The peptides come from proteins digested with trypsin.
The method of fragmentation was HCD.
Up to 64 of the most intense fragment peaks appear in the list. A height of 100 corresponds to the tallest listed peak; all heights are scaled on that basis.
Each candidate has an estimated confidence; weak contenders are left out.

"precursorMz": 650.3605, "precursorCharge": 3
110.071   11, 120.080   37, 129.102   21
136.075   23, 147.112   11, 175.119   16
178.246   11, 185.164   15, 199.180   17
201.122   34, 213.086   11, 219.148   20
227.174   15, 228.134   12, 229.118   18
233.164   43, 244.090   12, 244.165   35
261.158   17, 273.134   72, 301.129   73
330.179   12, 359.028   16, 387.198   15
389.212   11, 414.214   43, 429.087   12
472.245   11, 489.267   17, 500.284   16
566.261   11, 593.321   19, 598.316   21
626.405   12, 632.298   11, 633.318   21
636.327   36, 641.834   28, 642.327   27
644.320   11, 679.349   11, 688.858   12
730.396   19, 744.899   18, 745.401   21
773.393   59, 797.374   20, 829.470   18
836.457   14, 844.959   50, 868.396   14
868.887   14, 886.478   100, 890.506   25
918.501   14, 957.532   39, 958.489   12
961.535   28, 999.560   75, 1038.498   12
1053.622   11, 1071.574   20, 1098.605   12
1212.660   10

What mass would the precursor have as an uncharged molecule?
(m/z − 1.00728) × 3 = 1948.060 Da.

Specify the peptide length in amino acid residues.
A total of 16 residues.

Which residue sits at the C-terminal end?
That is arginine (R).

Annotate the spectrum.
175.12  y1 +R
626.41  y5
890.51  y7 +YT
961.54  y8 +A
1098.61  y9 +H
1212.66  y10 +N
744.90  y12++ +IY
844.96  y14++ +SI
918.50  y15++ +F
261.16  b2 +IF
598.32  y10-NH3++
679.35  y11-H2O++
836.46  y14-NH3++
330.18  b3-H2O
233.16  a2
110.07  imm(H)
120.08  imm(F)
136.08  imm(Y)
745.40  y12++ iso1

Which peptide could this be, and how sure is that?
IFSIIYNHAYTPQLIR
Match probability: 99%

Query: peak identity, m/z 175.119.
The ion y1 accounts for m/z 175.119: the last residue (R), charge 1+.

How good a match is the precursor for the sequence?
Calculated m/z 650.3596 implies an error of +1.3 ppm.